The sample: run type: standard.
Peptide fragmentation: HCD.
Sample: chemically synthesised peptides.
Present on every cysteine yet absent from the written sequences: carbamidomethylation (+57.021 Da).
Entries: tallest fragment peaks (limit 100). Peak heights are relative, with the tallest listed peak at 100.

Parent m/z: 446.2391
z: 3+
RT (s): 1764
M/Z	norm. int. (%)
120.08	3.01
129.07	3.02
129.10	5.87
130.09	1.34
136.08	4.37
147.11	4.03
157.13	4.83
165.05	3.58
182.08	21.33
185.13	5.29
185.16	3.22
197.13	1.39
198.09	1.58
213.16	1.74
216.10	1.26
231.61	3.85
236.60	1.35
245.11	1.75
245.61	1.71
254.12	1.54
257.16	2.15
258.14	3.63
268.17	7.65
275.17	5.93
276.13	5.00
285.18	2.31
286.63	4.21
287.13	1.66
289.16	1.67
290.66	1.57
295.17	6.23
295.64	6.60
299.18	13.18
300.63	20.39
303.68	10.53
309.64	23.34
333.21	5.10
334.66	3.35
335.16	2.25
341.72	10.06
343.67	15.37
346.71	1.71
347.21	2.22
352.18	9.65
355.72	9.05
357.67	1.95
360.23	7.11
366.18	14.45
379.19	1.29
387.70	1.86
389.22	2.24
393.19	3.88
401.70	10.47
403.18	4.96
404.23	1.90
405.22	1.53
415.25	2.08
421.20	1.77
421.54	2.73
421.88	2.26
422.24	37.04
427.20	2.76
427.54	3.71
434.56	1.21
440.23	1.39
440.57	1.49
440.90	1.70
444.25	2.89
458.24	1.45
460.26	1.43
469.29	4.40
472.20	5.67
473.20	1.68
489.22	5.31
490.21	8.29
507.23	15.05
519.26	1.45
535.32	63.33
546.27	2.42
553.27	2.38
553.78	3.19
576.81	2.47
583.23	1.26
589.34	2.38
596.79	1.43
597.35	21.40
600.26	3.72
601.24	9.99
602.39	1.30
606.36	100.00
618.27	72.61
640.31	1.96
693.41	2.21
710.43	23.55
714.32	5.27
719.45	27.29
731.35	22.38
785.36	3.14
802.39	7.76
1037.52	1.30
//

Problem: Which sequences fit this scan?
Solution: KNCSQIALFQK
Confidence: high
Other contenders: nothing close

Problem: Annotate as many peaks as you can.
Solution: 147.11 y1, 275.17 y2, 422.24 y3, 535.32 y4, 268.17 y4(2+), 606.36 y5, 303.68 y5(2+), 719.45 y6, 360.23 y6(2+), 403.18 b3, 490.21 b4, 245.61 b4(2+), 618.27 b5, 309.64 b5(2+), 731.35 b6, 366.18 b6(2+), 802.39 b7, 401.70 b7(2+), 458.24 b8(2+), 129.10 y1-H2O, 130.09 y1-NH3, 257.16 y2-H2O, 258.14 y2-NH3, 404.23 y3-H2O, 405.22 y3-NH3, 589.34 y5-NH3, 472.20 b4-H2O, 236.60 b4-H2O(2+), 600.26 b5-H2O, 601.24 b5-NH3, 300.63 b5-H2O(2+), 714.32 b6-NH3, 357.67 b6-NH3(2+), 785.36 b7-NH3, 393.19 b7-NH3(2+), 440.23 prec-H2O(3+), 440.57 prec-NH3(3+), 157.13 internal IA-CO, 185.13 internal IA, 198.09 internal SQ-H2O, 216.10 internal SQ, 276.13 internal FQ, 389.22 internal LFQ, 460.26 internal ALFQ, 120.08 imm(F), 440.90 prec-NH3(3+)+i

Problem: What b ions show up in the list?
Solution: b3, b4, b5, b6, b7 and b8.

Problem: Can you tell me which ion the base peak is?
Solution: mz=606.36; ion=y5; description=the last 5 residues (ALFQK), charge 1+

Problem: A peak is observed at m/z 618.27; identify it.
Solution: The ion at m/z 618.27 is b5, corresponding to the first 5 residues (KNCSQ), charge 1+.